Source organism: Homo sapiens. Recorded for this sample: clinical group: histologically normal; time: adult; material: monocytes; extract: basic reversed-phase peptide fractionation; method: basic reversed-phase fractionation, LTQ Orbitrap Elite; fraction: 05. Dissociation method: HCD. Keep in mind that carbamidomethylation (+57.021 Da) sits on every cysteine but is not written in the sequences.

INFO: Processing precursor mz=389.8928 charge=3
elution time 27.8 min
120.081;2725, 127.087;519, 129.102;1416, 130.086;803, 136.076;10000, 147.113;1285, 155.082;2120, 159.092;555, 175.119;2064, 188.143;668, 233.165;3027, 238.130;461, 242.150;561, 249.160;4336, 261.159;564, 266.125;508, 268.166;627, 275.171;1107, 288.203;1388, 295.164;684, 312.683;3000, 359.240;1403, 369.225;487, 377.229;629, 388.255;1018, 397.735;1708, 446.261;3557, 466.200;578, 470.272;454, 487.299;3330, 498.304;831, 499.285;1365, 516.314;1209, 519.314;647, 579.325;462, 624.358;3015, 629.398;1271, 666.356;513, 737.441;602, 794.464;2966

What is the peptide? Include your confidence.
YLPGLHQALR
P(correct): 0.99
Other possibilities: none in contention

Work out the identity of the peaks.
ion	m/z
int. PG-CO	127.087
Imm-Y	136.076
int. PG	155.082
y1+	175.119
int. HQ-CO	238.130
a2+	249.160
int. HQ	266.125
int. LPG	268.166
y2+	288.203
y5++	312.683
y3+	359.240
y6++	369.225
y7++	397.735
y8++	446.261
y4-NH3+	470.272
y4+	487.299
y5+	624.358
y6+	737.441
y7+	794.464

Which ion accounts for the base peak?
The ion Imm-Y accounts for m/z 136.076: the immonium ion of tyrosine.